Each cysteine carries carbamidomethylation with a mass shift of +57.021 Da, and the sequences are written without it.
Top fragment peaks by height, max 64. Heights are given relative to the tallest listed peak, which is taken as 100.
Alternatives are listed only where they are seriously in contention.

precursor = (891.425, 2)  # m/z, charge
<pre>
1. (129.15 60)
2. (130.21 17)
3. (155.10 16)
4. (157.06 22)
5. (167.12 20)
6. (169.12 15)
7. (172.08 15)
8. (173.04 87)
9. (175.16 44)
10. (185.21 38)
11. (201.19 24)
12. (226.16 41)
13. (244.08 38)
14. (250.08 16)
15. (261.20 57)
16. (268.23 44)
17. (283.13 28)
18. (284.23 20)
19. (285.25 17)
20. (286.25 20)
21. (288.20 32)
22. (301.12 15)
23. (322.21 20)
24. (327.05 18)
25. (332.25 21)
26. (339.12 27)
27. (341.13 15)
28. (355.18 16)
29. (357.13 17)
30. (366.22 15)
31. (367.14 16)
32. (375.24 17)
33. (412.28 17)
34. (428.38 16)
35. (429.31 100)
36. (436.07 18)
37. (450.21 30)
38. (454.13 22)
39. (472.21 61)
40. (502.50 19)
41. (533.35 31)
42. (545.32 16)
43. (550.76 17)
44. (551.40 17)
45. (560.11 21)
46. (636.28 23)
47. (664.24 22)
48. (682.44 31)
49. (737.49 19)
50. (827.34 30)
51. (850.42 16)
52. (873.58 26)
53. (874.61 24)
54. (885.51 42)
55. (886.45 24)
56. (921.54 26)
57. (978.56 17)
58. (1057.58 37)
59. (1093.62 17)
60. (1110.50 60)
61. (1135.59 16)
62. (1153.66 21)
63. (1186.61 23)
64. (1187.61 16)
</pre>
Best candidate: SLPSTADPSHQTMPANK - strong, 85%
Matched intensity: 29% | Backbone bonds with an ion: 6 of 16 | Protein match: SPATS2-like protein (SPATS2L, Q9NUQ6) | Location: 410-426 | Organism: Homo sapiens | Measured neutral mass: 1780.835 Da | Cleavage: one end was not made by the enzyme
Peaks accounted for:
429.31,y4
173.04,a2
1110.50,y10
129.15,y1-H2O
261.20,y2
201.19,b2
332.25,y3
560.11,y5
412.28,y4-NH3
357.13,a4
1093.62,y10-NH3 or a11
367.14,b4-H2O

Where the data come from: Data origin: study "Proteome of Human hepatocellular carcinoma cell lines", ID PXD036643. Material from Homo sapiens was analysed. Experimental condition: run type: fraction series; strain: HCCLM3; material: cultured cells; health: hepatocellular carcinoma; medium: DMEM with 10% fetal bovine serum; extract: whole-cell lysate tryptic peptides, high-pH reversed-phase fractionated; fraction: 3. The protease here was trypsin. MS instrument: Q Exactive HF | fragmentation: HCD. Fragment tolerance: 0.5 m/z.